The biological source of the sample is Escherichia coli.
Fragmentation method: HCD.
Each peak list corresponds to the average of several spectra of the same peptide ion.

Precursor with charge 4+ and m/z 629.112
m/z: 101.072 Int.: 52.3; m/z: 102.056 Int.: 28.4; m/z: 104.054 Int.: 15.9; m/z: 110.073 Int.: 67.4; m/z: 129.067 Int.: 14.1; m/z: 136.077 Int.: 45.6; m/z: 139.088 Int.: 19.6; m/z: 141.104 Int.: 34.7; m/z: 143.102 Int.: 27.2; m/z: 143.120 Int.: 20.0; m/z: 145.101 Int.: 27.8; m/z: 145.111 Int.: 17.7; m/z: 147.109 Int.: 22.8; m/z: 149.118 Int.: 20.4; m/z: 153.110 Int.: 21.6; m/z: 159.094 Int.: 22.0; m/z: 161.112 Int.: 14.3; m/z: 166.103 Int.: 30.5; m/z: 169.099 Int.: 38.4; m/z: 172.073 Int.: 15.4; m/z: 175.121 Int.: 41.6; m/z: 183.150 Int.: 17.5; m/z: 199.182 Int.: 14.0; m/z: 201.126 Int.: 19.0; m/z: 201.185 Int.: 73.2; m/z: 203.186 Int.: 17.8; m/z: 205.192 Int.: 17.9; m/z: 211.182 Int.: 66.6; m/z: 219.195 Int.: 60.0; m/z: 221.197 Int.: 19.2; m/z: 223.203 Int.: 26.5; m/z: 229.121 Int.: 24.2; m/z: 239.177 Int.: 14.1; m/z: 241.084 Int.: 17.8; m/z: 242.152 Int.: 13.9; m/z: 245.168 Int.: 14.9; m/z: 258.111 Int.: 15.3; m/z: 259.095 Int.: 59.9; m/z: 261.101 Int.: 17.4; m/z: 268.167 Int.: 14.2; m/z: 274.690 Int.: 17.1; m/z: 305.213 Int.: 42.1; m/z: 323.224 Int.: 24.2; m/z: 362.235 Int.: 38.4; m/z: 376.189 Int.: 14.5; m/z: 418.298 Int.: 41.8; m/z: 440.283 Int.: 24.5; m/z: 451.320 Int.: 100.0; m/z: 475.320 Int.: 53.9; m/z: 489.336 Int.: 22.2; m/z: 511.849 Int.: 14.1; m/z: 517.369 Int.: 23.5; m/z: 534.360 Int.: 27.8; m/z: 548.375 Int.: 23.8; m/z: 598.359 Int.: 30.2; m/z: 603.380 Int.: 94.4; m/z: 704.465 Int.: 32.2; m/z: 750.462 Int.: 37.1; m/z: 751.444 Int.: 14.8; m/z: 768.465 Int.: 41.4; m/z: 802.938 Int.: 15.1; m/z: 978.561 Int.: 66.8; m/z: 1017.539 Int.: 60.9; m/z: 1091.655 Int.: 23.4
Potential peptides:
1. [+304.2054]-GLQFLDLIQEGNIGLM[+15.9949]K[+304.2054]: secure
PTMs: an iTRAQ 8-plex tag on the N-terminus, oxidation on M16 and an iTRAQ 8-plex tag on K17
Calculated mass: 2512.4185 Da
Cleavages seen: 9 of 16
From protein: RNA polymerase sigma factor RpoD (rpoD, P00579)
Residues the ladder does not order: L5-D6, I8-I13, G14-L15
Annotated peaks: 101.072 is immonium Q; 102.056 is immonium E; 104.054 is immonium M; 305.213 is cleaved tag; 362.235 is b1; 376.189 is internal FLD; 451.320 is y1; 475.320 is b2; 534.360 is y2-CH4SO; 598.359 is y2; 603.380 is b3; 704.465 is y4-CH4SO; 750.462 is b4; 751.444 is y4-NH3; 768.465 is y4; 978.561 is b6; 1091.655 is b7